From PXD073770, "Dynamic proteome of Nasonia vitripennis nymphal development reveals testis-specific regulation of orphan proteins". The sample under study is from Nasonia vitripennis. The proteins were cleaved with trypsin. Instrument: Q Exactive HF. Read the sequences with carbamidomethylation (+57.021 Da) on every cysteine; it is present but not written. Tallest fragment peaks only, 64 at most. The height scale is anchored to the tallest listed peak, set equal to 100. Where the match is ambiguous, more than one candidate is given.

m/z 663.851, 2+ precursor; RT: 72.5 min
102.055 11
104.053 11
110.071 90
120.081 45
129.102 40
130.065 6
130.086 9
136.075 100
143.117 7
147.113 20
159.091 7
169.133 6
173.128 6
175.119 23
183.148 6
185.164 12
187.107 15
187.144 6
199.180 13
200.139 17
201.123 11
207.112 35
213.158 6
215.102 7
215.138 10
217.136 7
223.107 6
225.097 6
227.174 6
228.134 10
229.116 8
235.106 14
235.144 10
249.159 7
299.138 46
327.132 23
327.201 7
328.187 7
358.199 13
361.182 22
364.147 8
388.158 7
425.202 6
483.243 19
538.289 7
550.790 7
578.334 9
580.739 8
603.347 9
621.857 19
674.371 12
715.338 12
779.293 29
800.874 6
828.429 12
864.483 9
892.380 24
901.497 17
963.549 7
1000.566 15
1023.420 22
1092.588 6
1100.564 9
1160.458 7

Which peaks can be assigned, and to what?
{"147.113": "y1 +K", "425.202": "y3 +YD", "538.289": "y4 +I", "864.483": "y7 +VQV", "963.549": "y8 +V", "1092.588": "y9 +E", "235.106": "b2 +SF", "364.147": "b3 +E", "129.102": "y1-18", "130.086": "y1-17", "207.112": "a2", "327.201": "int. VVQ", "328.187": "int. EVV", "102.055": "immonium E", "120.081": "immonium F", "136.075": "immonium Y"}

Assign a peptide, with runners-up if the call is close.
SFEVVQVIYDK
Confidence in the match: high, 90%
Lower-ranked matches: none

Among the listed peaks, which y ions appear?
y1, y3, y4, y7, y8 and y9.